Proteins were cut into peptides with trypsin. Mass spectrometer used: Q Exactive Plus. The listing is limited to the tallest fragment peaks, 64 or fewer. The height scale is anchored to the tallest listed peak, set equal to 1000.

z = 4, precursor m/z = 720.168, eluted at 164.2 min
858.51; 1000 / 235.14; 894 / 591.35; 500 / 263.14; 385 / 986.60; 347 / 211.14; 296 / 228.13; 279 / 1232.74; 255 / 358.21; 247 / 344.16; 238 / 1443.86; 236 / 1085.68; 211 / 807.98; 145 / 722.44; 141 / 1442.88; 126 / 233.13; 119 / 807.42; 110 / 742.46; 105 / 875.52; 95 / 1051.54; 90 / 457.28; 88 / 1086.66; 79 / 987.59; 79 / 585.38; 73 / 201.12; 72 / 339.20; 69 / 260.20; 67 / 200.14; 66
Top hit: YVLSPYTLNLVATPLFVKPGIPFSIK (probable)
Monoisotopic mass: 2876.6456 Da
Explained intensity: 80%
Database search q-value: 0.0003
Neutral mass: 2876.643 Da
Residues the ladder does not order: Y1-V2, L3-N9, L10-V11, A12-T13, P14-L15, P19-I21, P22-S24, I25-K26
Identified fragments:
- 200.14: internal LN-CO
- 201.12: internal LS
- 211.14: internal PL
- 228.13: internal LN
- 235.14: a2
- 260.20: y2
- 263.14: b2
- 358.21: b3-H2O
- 457.28: internal PLFV
- 585.38: internal PLFVK
- 591.35: y5
- 807.98: y15 2+
- 858.51: y8
- 986.60: y9
- 1051.54: b9
- 1085.68: y10
- 1232.74: y11
- 1442.88: y13